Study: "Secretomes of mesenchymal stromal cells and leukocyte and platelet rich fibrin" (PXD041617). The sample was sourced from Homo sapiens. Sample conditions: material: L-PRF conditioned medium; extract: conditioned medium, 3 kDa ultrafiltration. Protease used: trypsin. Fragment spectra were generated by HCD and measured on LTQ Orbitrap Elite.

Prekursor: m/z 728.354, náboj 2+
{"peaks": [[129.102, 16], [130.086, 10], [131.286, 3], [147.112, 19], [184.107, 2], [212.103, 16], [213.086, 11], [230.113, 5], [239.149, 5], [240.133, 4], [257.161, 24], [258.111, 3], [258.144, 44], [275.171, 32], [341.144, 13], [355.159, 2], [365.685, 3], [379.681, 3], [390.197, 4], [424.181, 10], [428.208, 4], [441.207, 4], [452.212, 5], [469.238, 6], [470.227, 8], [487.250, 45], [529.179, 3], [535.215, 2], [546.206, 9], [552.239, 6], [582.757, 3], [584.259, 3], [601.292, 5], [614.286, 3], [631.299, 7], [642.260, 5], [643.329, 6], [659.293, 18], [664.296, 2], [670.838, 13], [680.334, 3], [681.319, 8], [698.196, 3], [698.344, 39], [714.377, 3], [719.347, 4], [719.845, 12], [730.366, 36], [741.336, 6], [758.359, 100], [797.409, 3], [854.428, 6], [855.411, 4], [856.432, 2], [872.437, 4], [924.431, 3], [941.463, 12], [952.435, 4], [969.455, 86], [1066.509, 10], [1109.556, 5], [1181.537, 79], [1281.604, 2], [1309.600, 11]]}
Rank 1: DNC(+57.02)RLVPNPDQK
Chance of being right: 99%
Modifications: carbamidomethylation on C3 | Elemental formula: C59H98N20O21S | Share of listed intensity explained: 91% | Backbone bonds with an ion: 9 of 11 | From protein: Thrombospondin-1 (THBS1, P07996) | Location: 908-919 | Species: Homo sapiens | Observed mass: 1454.693 Da
Annotated peaks: {"758.36": "b6", "969.46": "b8", "1181.54": "b10", "487.25": "y4", "258.14": "y2-17", "698.34": "y6", "730.37": "a6", "275.17": "y2", "257.16": "y2-18", "147.11": "y1", "659.29": "b5", "129.10": "y1-18", "212.10": "internal-PN", "341.14": "internal-PDQ", "670.84": "y11^2+", "941.46": "a8", "719.85": "parent-17^2+", "1309.60": "b11", "213.09": "internal-PD", "424.18": "internal-PNPD", "130.09": "y1-17", "1066.51": "b9", "546.21": "b4", "470.23": "y4-17", "681.32": "y6-17", "631.30": "a5", "469.24": "y4-18", "552.24": "internal-PNPDQ", "741.34": "b6-17", "601.29": "y5", "642.26": "b5-17", "390.20": "y3", "952.44": "b8-17", "719.35": "parent-18^2+", "855.41": "b7", "428.21": "b7^2+", "797.41": "y7", "582.76": "b10-17^2+", "379.68": "b6^2+", "680.33": "y6-18", "529.18": "b4-17", "584.26": "y5-17", "184.11": "internal-PN-28", "1281.60": "a11"}